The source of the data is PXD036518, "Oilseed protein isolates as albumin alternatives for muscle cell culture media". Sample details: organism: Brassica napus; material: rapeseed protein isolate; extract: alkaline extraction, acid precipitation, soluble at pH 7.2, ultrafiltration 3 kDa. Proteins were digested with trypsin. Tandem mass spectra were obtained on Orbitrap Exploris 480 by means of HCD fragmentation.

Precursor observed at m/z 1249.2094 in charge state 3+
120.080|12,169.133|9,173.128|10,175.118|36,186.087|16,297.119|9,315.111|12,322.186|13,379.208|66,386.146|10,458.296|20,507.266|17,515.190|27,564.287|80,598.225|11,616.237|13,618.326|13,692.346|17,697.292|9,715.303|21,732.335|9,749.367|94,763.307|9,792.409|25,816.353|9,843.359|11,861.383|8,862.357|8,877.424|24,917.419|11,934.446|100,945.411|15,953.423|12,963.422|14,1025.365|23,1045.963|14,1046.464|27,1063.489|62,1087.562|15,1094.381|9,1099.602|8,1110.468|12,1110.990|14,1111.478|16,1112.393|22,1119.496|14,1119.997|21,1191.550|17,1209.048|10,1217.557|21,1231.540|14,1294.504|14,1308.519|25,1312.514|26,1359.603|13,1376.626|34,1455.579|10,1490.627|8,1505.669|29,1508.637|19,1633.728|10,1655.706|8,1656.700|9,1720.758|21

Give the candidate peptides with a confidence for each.
VTPGC[Carbamidomethyl]AETFM[Oxidation]DSPVFGQGQSQEQGQEGQGQGQGFR
Confidence: 99%

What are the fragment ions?
120.080 -> immonium F, 173.128 -> a2, 175.118 -> y1, 186.087 -> internal GQ, 315.111 -> internal PGC[Carbamidomethyl], 322.186 -> y2, 379.208 -> y3, 386.146 -> internal PGC[Carbamidomethyl]A, 507.266 -> y4, 515.190 -> internal PGC[Carbamidomethyl]AE, 564.287 -> y5, 616.237 -> internal PGC[Carbamidomethyl]AET, 692.346 -> y6, 697.292 -> b7-H2O, 715.303 -> b7, 732.335 -> y7-NH3, 749.367 -> y7, 816.353 -> b8, 877.424 -> y8, 917.419 -> y9-NH3, 934.446 -> y9, 945.411 -> b9-H2O, 953.423 -> y18^2, 963.422 -> b9, 1045.963 -> y20^2, 1046.464 -> y10-NH3, 1063.489 -> y10, 1110.990 -> y21-NH3^2, 1119.496 -> y21^2, 1119.997 -> y21^2 M+1, 1191.550 -> y11, 1209.048 -> y23-NH3^2, 1217.557 -> y23^2, 1231.540 -> y12-NH3, 1294.504 -> b12-H2O, 1312.514 -> b12, 1359.603 -> y13-NH3, 1376.626 -> y13, 1490.627 -> b14-H2O, 1505.669 -> y14, 1508.637 -> b14, 1633.728 -> y15, 1655.706 -> b15, 1656.700 -> b15 M+1, 1720.758 -> y16

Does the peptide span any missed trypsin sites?
No.

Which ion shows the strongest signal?
Ion: y9. m/z: 934.446. Corresponds to the last 9 residues (GQGQGQGFR), charge 1+.